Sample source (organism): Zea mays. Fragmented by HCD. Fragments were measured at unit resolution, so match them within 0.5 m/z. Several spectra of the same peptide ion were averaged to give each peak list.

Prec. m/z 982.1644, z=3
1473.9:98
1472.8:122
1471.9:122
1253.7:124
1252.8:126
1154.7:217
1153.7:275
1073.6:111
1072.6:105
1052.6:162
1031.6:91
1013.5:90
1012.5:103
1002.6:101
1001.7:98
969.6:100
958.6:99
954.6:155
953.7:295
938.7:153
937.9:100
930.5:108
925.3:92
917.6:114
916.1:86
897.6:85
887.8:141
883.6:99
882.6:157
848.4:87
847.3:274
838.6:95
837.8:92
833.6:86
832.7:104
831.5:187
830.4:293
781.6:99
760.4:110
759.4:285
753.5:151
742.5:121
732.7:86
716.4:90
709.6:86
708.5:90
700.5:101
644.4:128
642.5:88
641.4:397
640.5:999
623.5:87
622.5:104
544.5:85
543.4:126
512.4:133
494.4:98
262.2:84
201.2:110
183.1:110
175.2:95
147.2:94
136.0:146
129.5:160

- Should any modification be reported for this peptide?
  No, nothing to report.

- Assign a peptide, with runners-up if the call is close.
  1) RNDEEDAKEELYSLVTVAEIPPEGLK | 99%

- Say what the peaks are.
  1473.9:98 ?
1472.8:122 ?
1471.9:122 ?
1253.7:124 y12 M+1
1252.8:126 y12
1154.7:217 ?
1153.7:275 ?
1073.6:111 ?
1072.6:105 ?
1052.6:162 y10
1031.6:91 ?
1013.5:90 ?
1012.5:103 ?
1002.6:101 ?
1001.7:98 ?
969.6:100 ?
958.6:99 b8
954.6:155 y9 M+1
953.7:295 y9
938.7:153 ?
937.9:100 ?
930.5:108 a8 or y25 3+
925.3:92 ?
917.6:114 ?
916.1:86 ?
897.6:85 ?
887.8:141 ?
883.6:99 y8 M+1
882.6:157 y8
848.4:87 ?
847.3:274 ?
838.6:95 ?
837.8:92 ?
833.6:86 ?
832.7:104 ?
831.5:187 b7 M+1
830.4:293 b7
781.6:99 b13-H2O 2+
760.4:110 b6 M+1
759.4:285 b6
753.5:151 y7
742.5:121 ?
732.7:86 ?
716.4:90 ?
709.6:86 ?
708.5:90 ?
700.5:101 ?
644.4:128 b5
642.5:88 ?
641.4:397 y6 M+1
640.5:999 y6
623.5:87 ?
622.5:104 ?
544.5:85 ?
543.4:126 y5
512.4:133 ?
494.4:98 ?
262.2:84 ?
201.2:110 ?
183.1:110 ?
175.2:95 ?
147.2:94 y1
136.0:146 ?
129.5:160 ?

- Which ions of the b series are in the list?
  b5, b6, b7 and b8.

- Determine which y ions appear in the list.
  y1, y5, y6, y7, y8, y9, y10 and y12.

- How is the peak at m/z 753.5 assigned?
  The annotation at m/z 753.5 is y7, which stands for the last 7 residues (IPPEGLK), charge 1+.

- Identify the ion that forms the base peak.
  m/z 640.5 represents y6, namely the last 6 residues (PPEGLK), charge 1+.